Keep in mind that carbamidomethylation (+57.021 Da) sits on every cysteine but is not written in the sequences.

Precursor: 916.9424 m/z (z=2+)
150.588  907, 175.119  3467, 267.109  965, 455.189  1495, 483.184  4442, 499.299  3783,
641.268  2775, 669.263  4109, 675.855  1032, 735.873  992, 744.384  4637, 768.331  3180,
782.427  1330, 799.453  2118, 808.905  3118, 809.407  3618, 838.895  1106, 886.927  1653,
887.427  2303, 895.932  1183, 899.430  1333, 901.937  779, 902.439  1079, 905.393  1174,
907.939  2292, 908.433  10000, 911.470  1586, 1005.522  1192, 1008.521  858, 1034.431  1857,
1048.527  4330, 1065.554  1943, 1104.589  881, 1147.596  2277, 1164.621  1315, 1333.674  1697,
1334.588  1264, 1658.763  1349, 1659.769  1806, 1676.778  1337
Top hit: SEEHWVHESGRPVQR (confidence 99%)
Calculated mass: 1831.8714 Da; Mass error: -0.6 ppm; Share of listed intensity explained: 84%; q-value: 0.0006; Protein match: Basement membrane-specific heparan sulfate proteoglycan core protein (HSPG2, P98160); Location: 665-679; Taxon: Homo sapiens; Residues the ladder does not order: S1-E2, S9-R11, P12-Q14
Ion assignments: 175.12 y1, 267.11 internal EH, 455.19 a4, 483.18 b4, 499.30 y4, 641.27 a5, 669.26 b5, 675.86 y11²⁺, 735.87 y12-NH3²⁺, 744.38 y12²⁺, 768.33 b6, 782.43 y7-NH3, 799.45 y7, 808.91 y13²⁺, 809.41 y13²⁺ isotope, 905.39 b7, 907.94 precursor-H2O²⁺, 908.43 precursor-NH3²⁺, 911.47 y8-NH3, 1034.43 b8, 1048.53 y9-NH3, 1065.55 y9, 1147.60 y10-NH3, 1164.62 y10, 1333.67 y11-NH3, 1334.59 b11, 1658.76 b14, 1659.77 b14 isotope

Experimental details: Sampled organism(s): Homo sapiens. Digestion was done with trypsin. The instrument was Orbitrap Fusion Lumos, and the fragmentation method was HCD.